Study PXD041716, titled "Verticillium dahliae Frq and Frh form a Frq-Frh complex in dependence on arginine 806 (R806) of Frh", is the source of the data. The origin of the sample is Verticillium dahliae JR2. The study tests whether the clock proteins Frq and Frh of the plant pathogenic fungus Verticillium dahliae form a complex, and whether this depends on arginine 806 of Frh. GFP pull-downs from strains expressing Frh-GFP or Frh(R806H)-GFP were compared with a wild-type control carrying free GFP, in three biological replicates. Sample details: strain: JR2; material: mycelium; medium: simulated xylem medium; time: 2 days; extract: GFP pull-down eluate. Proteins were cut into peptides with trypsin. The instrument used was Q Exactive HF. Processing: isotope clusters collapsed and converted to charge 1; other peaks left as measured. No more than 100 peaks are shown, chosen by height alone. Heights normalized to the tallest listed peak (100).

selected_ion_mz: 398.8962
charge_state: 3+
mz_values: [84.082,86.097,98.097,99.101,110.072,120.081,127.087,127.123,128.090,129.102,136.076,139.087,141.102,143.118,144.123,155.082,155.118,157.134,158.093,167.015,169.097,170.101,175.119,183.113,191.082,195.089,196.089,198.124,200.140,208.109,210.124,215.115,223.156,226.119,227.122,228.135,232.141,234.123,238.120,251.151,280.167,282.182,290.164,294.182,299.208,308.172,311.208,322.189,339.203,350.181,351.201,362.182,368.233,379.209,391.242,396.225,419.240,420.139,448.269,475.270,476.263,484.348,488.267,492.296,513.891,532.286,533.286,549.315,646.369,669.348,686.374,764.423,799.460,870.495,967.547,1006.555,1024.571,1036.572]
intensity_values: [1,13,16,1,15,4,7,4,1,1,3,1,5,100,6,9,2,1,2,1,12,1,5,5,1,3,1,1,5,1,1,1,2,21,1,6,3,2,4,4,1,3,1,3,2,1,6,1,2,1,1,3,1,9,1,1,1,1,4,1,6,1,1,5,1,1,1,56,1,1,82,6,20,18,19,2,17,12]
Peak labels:
175.119,y1 +R
232.141,y2 +G
379.209,y3 +F
492.296,y4 +L
549.315,y5 +G
686.374,y6 +H
799.460,y7 +L
870.495,y8 +A
967.547,y9 +P
1024.571,y10 +G
228.135,b2 +[Carbamidomethyl]-IG
396.225,b4 +PA
646.369,b6 +LH
158.093,y1-NH3
215.115,y2-NH3
362.182,y3-NH3
475.270,y4-NH3
532.286,y5-NH3
669.348,y6-NH3
210.124,b2-H2O
143.118,a1
200.140,a2
368.233,a4
127.087,GP-CO internal
141.102,PA-CO internal
155.082,GP internal
169.097,PA internal
195.089,HG internal
223.156,LH-CO internal
226.119,GPA internal
251.151,LH internal
282.182,PAL internal
308.172,LHG internal
322.189,ALH internal
339.203,GPAL internal
419.240,PALH internal
476.263,PALHG internal
86.097,L/I immonium
110.072,H immonium
120.081,F immonium
128.090,GP-CO internal iso1
144.123,a1 iso1
170.101,PA internal iso1
227.122,GPA internal iso1
Top candidate: [Carbamidomethyl]-IGPALHGLFGR
Assignment confidence: 0.85
Alternatives: other (confidence 0.15)
Monoisotopic mass: 1193.6669 Da; Matched intensity: 85%; Cleavages seen: 10 of 10; Organism: Verticillium dahliae; Observed mass: 1193.667 Da; Residues whose order the peaks leave open: none